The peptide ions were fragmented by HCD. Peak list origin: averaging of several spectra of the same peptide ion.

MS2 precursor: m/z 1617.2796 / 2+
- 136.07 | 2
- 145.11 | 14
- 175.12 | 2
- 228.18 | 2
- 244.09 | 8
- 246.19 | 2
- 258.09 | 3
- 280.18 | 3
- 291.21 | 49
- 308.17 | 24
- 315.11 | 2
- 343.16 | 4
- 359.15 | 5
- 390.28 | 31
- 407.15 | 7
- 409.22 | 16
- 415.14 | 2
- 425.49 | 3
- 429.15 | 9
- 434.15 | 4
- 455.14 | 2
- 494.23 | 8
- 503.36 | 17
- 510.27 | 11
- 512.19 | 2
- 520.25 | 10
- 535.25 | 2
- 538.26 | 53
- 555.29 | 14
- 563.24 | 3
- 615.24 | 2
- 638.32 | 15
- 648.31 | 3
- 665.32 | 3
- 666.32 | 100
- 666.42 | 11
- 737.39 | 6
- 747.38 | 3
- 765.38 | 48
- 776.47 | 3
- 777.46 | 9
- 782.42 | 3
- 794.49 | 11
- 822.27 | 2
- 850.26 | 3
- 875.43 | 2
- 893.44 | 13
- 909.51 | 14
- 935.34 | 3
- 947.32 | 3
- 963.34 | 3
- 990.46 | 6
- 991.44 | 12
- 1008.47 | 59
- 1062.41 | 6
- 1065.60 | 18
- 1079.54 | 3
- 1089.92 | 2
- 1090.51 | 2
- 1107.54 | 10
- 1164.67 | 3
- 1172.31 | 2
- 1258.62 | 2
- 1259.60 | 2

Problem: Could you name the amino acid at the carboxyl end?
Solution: Lysine (K)

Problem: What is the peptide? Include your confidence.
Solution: [iTRAQ4plex]-YTEQVQDVPC[Carbamidomethyl]GNTC[Carbamidomethyl]C[Carbamidomethyl]LVGVDQYIVK[iTRAQ4plex] 0.99

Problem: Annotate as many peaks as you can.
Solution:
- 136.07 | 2 [Y immonium]
- 145.11 | 14 [tag ion]
- 175.12 | 2 [?]
- 228.18 | 2 [?]
- 244.09 | 8 [int. QD]
- 246.19 | 2 [?]
- 258.09 | 3 [int. PC[Carbamidomethyl]]
- 280.18 | 3 [a_1]
- 291.21 | 49 [y_1]
- 308.17 | 24 [b_1]
- 315.11 | 2 [int. PC[Carbamidomethyl]G]
- 343.16 | 4 [int. VQD]
- 359.15 | 5 [int. TEQ]
- 390.28 | 31 [y_2]
- 407.15 | 7 [int. DQY]
- 409.22 | 16 [b_2]
- 415.14 | 2 [?]
- 425.49 | 3 [?]
- 429.15 | 9 [int. PC[Carbamidomethyl]GN]
- 434.15 | 4 [int. C[Carbamidomethyl]C[Carbamidomethyl]L]
- 455.14 | 2 [?]
- 494.23 | 8 [?]
- 503.36 | 17 [y_3]
- 510.27 | 11 [a_3]
- 512.19 | 2 [?]
- 520.25 | 10 [b_3-H2O]
- 535.25 | 2 [?]
- 538.26 | 53 [b_3]
- 555.29 | 14 [?]
- 563.24 | 3 [?]
- 615.24 | 2 [?]
- 638.32 | 15 [a_4]
- 648.31 | 3 [b_4-H2O]
- 665.32 | 3 [?]
- 666.32 | 100 [b_4]
- 666.42 | 11 [?]
- 737.39 | 6 [a_5]
- 747.38 | 3 [b_5-H2O]
- 765.38 | 48 [b_5]
- 776.47 | 3 [?]
- 777.46 | 9 [y_5-NH3]
- 782.42 | 3 [?]
- 794.49 | 11 [y_5]
- 822.27 | 2 [?]
- 850.26 | 3 [?]
- 875.43 | 2 [b_6-H2O]
- 893.44 | 13 [b_6]
- 909.51 | 14 [y_6]
- 935.34 | 3 [?]
- 947.32 | 3 [?]
- 963.34 | 3 [?]
- 990.46 | 6 [b_7-H2O]
- 991.44 | 12 [b_7-NH3]
- 1008.47 | 59 [b_7]
- 1062.41 | 6 [?]
- 1065.60 | 18 [y_8]
- 1079.54 | 3 [a_8]
- 1089.92 | 2 [?]
- 1090.51 | 2 [b_8-NH3]
- 1107.54 | 10 [b_8]
- 1164.67 | 3 [y_9]
- 1172.31 | 2 [?]
- 1258.62 | 2 [?]
- 1259.60 | 2 [?]

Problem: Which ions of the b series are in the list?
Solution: b1, b2, b3, b4, b5, b6, b7 and b8.